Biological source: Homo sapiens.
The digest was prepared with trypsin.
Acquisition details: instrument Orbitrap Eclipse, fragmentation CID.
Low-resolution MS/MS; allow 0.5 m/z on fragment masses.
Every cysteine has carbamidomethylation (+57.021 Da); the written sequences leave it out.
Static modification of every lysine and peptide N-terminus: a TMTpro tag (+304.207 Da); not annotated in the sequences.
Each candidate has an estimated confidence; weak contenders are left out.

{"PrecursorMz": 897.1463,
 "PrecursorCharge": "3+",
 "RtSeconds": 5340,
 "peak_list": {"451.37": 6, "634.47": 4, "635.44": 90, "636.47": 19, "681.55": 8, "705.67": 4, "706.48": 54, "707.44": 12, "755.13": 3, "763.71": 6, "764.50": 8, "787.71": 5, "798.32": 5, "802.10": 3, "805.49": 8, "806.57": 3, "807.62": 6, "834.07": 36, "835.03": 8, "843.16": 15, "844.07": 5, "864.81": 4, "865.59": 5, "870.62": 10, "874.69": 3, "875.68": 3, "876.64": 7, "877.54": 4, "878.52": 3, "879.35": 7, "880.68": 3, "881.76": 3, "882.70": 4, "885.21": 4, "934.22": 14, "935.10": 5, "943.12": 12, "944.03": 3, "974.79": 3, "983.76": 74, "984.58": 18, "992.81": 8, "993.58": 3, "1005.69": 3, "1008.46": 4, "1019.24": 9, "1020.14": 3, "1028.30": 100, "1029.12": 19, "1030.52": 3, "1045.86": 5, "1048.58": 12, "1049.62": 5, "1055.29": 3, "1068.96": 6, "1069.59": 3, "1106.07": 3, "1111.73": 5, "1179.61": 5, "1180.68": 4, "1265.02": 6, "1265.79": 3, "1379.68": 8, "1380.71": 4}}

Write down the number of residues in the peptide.
The peptide has 20 residues.

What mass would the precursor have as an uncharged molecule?
In daltons, 2688.417, from (m/z − 1.00728) × 3.

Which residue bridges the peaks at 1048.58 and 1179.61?
The step is 131.03; methionine (M) has residue mass 131.04 and matches it.

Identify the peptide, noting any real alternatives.
DSWNAGIMTVM(ox)SALSVAPSK [secure]

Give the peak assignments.
451.37: y1
635.44: y3
706.48: y4
805.49: y5
1005.69: y7
705.67: y11^2+
1048.58: b7
1179.61: b8
1379.68: b10
843.16: b13^2+
943.12: b15^2+
1028.30: b17^2+
1030.52: b7-18
834.07: b13-18^2+
934.22: b15-18^2+
983.76: b16-18^2+
1019.24: b17-18^2+
636.47: y3 13C
707.44: y4 13C
806.57: y5 13C
1049.62: b7 13C
1180.68: b8 13C
1380.71: b10 13C

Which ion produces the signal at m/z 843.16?
You are looking at b13^2+ at m/z 843.16, which corresponds to the first 13 residues (DSWNAGIMTVMSA), charge 2+.

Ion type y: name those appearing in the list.
y1, y3, y4, y5, y7 and y11.

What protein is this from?
MICOS complex subunit MIC13 (MICOS13, Q5XKP0), residues 82 to 101.

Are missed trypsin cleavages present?
Missed sites: 0.